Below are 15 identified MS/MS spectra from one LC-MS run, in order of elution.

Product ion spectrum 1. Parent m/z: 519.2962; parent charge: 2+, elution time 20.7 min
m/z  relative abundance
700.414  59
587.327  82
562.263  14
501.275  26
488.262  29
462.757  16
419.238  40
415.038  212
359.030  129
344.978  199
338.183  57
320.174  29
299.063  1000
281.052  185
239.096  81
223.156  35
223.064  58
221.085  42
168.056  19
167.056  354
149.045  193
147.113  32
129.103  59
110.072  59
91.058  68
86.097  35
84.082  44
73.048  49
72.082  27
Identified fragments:
mz,ion
72.082,immonium V
86.097,immonium L/I
110.072,immonium H
320.174,b3-H2O
338.183,b3
419.238,y7^2+
462.757,y8^2+
488.262,y4
587.327,y5
700.414,y6
First choice: LSHIVAQNR [90%]

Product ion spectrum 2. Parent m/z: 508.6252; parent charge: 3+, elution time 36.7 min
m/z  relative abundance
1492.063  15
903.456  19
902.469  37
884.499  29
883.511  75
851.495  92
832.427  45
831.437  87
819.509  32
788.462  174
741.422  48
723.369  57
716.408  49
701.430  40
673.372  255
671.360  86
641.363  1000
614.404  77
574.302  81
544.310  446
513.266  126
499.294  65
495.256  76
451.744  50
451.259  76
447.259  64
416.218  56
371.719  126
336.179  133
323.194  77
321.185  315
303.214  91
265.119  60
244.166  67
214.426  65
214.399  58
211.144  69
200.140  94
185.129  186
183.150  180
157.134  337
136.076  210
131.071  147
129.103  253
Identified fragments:
mz,ion
129.103,y1-H2O
157.134,a2
183.150,internal PL-CO
185.129,b2
211.144,internal PL
321.185,y6^2+
447.259,y4
495.256,internal PPTAQ
544.310,y5
574.302,b5
641.363,y6
673.372,b6
819.509,b8-CH4SO
851.495,y8
883.511,b8
First choice: ALM[Oxidation]NKVPLPPTAQK [90%]

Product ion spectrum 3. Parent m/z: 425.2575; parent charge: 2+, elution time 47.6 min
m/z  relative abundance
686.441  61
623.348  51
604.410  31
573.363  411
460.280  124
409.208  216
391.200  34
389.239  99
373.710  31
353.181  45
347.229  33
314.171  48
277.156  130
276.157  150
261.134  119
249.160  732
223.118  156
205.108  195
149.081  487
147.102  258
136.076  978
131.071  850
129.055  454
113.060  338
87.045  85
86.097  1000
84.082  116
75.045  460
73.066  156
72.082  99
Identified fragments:
mz,ion
84.082,immonium K-NH3
86.097,immonium L/I
136.076,immonium Y
249.160,a2
276.157,y2
277.156,b2
314.171,internal AIE
389.239,y3
460.280,y4
573.363,y5
686.441,y6
First choice: YILAIEK [99%]

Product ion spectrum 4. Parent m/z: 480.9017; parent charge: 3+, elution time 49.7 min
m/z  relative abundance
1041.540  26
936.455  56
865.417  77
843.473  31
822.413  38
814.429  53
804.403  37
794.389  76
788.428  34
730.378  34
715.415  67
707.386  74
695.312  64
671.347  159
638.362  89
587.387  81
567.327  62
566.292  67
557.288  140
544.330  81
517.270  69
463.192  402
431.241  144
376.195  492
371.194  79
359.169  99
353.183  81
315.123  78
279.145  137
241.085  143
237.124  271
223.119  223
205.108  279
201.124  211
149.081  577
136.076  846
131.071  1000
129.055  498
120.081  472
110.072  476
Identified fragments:
mz,ion
110.072,immonium H
120.081,immonium F
136.076,immonium Y
431.241,y3
707.386,y5
804.403,y6-H2O
822.413,y6
936.455,y7
First choice: NNIYNDYIFHK [98%]

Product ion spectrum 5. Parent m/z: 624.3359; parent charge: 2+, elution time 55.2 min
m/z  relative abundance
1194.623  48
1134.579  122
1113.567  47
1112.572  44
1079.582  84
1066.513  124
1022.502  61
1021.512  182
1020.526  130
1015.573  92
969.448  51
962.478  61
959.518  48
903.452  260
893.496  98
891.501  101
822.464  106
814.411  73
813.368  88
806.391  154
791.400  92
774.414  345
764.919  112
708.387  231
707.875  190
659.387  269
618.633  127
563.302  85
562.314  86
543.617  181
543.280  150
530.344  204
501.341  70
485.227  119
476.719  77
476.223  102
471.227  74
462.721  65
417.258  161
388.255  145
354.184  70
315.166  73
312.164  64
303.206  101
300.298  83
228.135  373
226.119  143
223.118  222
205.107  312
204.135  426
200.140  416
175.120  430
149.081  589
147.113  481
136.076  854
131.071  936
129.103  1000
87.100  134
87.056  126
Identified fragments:
mz,ion
87.056,immonium N
129.103,y1-H2O
147.113,y1
200.140,a2
228.135,b2
388.255,y3
501.341,y4
891.501,y7
1020.526,y8
1134.579,y9
First choice: INEENFLLQK [99%]

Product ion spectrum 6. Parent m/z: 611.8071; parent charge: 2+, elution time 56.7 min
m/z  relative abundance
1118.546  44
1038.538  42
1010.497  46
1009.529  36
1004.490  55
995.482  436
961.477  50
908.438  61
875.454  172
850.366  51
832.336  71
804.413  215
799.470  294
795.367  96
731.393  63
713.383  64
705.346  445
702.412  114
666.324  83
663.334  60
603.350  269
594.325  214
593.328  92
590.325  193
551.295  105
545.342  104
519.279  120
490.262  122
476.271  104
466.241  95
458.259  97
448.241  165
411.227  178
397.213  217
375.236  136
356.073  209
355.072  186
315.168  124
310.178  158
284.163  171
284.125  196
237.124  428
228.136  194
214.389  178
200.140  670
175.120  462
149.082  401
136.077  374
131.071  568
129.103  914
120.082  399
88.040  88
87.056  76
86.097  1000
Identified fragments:
mz,ion
86.097,immonium L/I
87.056,a1
88.040,immonium D
136.077,immonium Y
175.120,y1
200.140,a2
228.136,b2
315.168,b3
411.227,b4-NH3
551.295,y4
666.324,y5
795.367,y6
995.482,y8
First choice: NISLEDYVNR [99%]
Probable co-eluting peptide: TLKGETTTEAVDAATAEK/3 at m/z 612.65, with y4 448.241, y5 519.279, y7 705.346, b7 731.393, y8 804.413, y9 875.454, y10 1004.490

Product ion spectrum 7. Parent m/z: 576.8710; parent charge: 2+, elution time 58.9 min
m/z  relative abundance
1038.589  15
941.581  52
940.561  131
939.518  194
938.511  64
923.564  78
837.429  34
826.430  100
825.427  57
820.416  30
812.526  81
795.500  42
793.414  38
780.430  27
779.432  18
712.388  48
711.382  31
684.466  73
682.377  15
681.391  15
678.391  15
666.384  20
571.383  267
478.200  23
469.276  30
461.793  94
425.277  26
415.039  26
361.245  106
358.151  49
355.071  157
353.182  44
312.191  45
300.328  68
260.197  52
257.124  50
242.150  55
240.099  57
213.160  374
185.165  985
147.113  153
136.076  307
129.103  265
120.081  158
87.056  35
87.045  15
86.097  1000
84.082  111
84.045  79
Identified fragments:
mz,ion
84.045,immonium Q-NH3
84.082,immonium K-NH3
86.097,immonium L/I
129.103,y1-H2O
147.113,y1
185.165,a2
213.160,b2
242.150,internal IQ
257.124,internal QQ
260.197,y2
312.191,internal PIT
361.245,y3
425.277,internal LPIT
461.793,y8-H2O^2+
469.276,b4
571.383,y5
684.466,y6
795.500,y7-NH3
812.526,y7
923.564,y8-NH3
First choice: VIQQLPITIK [99%]

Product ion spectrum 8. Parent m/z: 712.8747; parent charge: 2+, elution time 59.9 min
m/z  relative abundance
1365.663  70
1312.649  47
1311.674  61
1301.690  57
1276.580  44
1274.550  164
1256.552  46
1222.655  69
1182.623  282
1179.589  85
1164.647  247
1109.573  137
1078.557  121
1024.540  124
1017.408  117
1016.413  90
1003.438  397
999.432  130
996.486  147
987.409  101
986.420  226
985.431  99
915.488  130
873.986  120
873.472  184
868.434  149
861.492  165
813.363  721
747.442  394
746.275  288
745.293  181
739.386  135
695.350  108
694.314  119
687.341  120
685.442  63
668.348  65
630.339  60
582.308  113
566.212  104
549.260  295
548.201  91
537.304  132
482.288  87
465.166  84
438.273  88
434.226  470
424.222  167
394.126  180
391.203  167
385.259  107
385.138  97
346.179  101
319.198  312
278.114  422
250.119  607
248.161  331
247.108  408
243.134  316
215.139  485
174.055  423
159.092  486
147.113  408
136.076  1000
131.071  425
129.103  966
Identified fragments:
mz,ion
129.103,y1-H2O
136.076,immonium Y
147.113,y1
215.139,a2
243.134,b2
424.222,y3
438.273,internal NPLL
537.304,y4
747.442,y6
861.492,y7
1024.540,y8
1182.623,y10
1311.674,y11
First choice: IEGTYNPLLNYK [99%]

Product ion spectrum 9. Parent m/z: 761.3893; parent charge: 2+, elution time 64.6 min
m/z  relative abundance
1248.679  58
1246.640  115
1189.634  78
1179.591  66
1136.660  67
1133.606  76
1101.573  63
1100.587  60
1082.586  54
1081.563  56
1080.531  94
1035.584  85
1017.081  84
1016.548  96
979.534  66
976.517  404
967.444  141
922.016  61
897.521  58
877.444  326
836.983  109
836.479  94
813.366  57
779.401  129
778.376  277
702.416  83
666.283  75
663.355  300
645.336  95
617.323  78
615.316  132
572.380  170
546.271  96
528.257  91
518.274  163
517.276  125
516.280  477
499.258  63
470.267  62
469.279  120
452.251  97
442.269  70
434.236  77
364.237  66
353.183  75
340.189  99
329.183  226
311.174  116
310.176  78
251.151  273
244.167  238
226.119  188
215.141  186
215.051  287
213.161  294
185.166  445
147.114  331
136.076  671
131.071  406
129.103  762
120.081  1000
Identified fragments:
mz,ion
120.081,immonium F
129.103,y1-H2O
147.114,y1
499.258,y5-NH3
516.280,y5
518.274,a7
528.257,b7-H2O
546.271,b7
615.316,y13-NH3^2+
645.336,b8
663.355,y6
778.376,y7
877.444,y8
976.517,y9
1189.634,y12
1246.640,y13
First choice: AGFGGGVVVDFPNSAK [99%]

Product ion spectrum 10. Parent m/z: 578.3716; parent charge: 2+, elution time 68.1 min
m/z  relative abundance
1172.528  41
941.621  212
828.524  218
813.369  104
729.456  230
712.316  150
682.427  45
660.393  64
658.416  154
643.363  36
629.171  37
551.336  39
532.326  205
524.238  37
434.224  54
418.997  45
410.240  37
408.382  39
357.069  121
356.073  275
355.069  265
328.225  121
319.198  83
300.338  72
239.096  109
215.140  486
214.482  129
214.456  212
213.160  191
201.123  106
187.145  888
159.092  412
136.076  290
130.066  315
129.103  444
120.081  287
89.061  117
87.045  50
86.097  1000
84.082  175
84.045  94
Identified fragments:
mz,ion
84.082,immonium K-NH3
86.097,immonium L/I
129.103,y1-H2O
187.145,a2
201.123,internal SL
213.160,internal IV
215.140,b2
328.225,b3
658.416,y6
729.456,y7
828.524,y8
First choice: TIIVAPTSLLK [90%]

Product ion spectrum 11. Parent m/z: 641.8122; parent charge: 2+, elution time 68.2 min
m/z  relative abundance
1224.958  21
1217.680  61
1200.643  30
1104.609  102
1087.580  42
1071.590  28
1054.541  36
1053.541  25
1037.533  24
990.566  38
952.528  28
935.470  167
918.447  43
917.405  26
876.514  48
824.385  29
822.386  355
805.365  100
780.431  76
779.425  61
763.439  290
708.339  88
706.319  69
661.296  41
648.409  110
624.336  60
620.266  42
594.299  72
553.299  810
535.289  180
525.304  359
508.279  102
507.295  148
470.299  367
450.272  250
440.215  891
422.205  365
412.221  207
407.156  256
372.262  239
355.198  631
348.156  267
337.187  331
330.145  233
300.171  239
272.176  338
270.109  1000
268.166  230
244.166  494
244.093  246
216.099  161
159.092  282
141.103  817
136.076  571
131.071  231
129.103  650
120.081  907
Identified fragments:
mz,ion
120.081,immonium F
330.145,b3-H2O
348.156,b3
594.299,y5
708.339,y6
805.365,y7-NH3
822.386,y7
918.447,y8-NH3
935.470,y8
First choice: [Acetyl]-GTFINNTGNFR [90%]

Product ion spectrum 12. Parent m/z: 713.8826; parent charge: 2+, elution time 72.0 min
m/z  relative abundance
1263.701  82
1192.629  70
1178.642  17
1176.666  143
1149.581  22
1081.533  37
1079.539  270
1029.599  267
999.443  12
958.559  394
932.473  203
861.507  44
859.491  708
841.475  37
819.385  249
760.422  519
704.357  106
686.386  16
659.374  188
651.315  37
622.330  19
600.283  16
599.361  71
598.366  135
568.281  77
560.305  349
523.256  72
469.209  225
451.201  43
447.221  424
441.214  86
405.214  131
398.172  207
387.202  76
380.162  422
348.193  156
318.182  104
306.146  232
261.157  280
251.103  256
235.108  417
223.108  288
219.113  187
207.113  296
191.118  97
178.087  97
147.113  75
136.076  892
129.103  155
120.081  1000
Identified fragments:
mz,ion
120.081,immonium F
129.103,y1-H2O
136.076,immonium Y
147.113,y1
191.118,internal FA-CO
207.113,internal SF-CO
219.113,internal FA
223.108,a2
235.108,internal SF
251.103,b2
261.157,y2
306.146,internal SFA
318.182,internal FAV
380.162,b3-H2O
398.172,b3
405.214,internal SFAV
441.214,a4
447.221,y4
451.201,b4-H2O
469.209,b4
560.305,y5
568.281,b5
659.374,y6
760.422,y7
841.475,y8-H2O
859.491,y8
958.559,y9
1029.599,y10
1176.666,y11
1263.701,y12
First choice: YSFAVVTVLGENK [99%]

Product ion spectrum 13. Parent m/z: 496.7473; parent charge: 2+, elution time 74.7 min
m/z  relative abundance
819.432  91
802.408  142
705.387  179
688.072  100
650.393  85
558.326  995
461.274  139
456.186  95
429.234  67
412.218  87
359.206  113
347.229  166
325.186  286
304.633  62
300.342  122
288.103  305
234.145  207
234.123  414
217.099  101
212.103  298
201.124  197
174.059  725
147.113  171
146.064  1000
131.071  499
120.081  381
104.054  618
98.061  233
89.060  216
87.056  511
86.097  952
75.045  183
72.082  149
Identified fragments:
mz,ion
86.097,immonium L/I
87.056,immonium N
104.054,immonium M
120.081,immonium F
146.064,a1
147.113,y1
174.059,b1
201.124,internal LS
212.103,internal PN
234.145,y2
288.103,b2
325.186,internal PNL
347.229,y3
412.218,internal PNLS
461.274,y4
558.326,y5
705.387,y6
802.408,y7-NH3
819.432,y7
First choice: [Acetyl]-MNFPNLSK [99%]

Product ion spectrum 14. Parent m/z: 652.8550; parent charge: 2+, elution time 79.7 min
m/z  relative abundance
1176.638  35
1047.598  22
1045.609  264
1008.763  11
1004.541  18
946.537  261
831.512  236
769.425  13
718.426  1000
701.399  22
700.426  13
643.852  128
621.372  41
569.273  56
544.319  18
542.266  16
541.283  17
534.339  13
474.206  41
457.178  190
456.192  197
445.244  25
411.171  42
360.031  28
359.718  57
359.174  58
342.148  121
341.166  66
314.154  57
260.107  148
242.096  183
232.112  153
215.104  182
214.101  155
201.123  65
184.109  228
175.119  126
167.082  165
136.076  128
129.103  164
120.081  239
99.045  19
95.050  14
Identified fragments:
mz,ion
120.081,immonium F
175.119,y1
215.104,internal VD
232.112,a2
242.096,b2-H2O
260.107,b2
341.166,b3-H2O
342.148,b3-NH3
359.174,b3
359.718,y6^2+
445.244,internal IPSF
456.192,b4-H2O
457.178,b4-NH3
474.206,b4
534.339,y4
569.273,b5-H2O
621.372,y5
643.852,p-H2O^2+
701.399,y6-NH3
718.426,y6
831.512,y7
946.537,y8
1045.609,y9
1176.638,y10
First choice: QMVDIPSFLVR [99%]

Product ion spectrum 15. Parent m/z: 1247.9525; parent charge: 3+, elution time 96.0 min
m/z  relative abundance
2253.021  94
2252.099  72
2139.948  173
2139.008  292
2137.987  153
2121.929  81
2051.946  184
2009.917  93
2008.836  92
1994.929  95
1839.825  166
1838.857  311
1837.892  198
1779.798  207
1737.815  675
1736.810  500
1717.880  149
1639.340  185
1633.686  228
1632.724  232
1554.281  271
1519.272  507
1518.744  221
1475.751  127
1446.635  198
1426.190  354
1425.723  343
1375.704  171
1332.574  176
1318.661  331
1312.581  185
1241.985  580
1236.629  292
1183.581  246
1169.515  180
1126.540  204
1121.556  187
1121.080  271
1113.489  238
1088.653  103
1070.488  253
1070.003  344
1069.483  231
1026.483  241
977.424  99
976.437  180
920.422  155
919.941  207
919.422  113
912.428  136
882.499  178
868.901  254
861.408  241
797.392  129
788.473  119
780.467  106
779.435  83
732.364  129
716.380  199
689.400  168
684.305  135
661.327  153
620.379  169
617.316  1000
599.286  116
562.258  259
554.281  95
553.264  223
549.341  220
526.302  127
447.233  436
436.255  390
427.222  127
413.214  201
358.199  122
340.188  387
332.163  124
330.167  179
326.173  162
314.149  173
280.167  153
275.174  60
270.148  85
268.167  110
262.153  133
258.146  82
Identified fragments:
mz,ion
258.146,y2-NH3
275.174,y2
314.149,b3
413.214,b4
526.302,b5
553.264,y4
684.305,y5
797.392,y6
882.499,b8
912.428,y7
1169.515,y9
1332.574,y10
1446.635,y11
1632.724,y13
1779.798,y14
First choice: ANQVLLKDPNITSINLDLFDANYEQDLMDYQK [90%]

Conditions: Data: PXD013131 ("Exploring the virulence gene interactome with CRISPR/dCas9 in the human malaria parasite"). Organism of origin: Plasmodium falciparum 3D7. Recorded for this sample: strain: 3D7. The protease here was trypsin. Mass spectrometer Q Exactive HF-X, fragmentation HCD.